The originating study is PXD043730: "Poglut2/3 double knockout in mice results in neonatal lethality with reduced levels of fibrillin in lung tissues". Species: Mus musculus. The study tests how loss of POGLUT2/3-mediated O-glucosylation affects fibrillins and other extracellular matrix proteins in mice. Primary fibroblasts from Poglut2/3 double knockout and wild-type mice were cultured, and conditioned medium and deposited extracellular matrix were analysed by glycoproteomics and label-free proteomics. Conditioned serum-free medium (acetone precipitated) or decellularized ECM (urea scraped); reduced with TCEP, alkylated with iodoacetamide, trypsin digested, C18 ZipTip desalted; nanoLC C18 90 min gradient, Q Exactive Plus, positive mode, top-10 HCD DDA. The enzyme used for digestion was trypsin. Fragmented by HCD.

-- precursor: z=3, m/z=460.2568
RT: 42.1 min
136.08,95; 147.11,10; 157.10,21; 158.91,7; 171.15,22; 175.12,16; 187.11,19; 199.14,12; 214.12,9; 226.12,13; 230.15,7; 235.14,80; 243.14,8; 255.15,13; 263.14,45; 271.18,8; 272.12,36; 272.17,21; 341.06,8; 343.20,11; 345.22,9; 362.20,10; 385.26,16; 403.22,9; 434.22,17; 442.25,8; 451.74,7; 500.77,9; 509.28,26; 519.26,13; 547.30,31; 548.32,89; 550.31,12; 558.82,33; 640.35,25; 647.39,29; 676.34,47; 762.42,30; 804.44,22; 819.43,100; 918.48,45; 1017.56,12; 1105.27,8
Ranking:
  VYVVNKEIC(+57.02)VR [0.99]
Elemental formula: C61H103N17O17S; Mass error: +3.4 ppm; Explained intensity: 55%; Backbone bonds with an ion: 9 of 10; Stretches of unproven order: C9-V10
Annotated peaks:
ion	m/z
immonium Y	136.08
VV-CO internal	171.15
y_1	175.12
VV internal	199.14
VN internal	214.12
a_2	235.14
NK internal	243.14
b_2	263.14
b_6-H2O++	343.20
b_3	362.20
y_3	434.22
y_8-NH3++	500.77
y_8++	509.28
y_4	547.30
y_9-NH3++	550.31
y_9++	558.82
y_10++	640.35
y_5	676.34
y_6	804.44
y_7	918.48
y_8	1017.56
Likely also present: VGDVYIPR (2+, m/z 459.76): b_2 157.10, b_3 272.12, y_2 272.17, y_3 385.26, y_4 548.32, y_5 647.39, y_6 762.42, y_7 819.43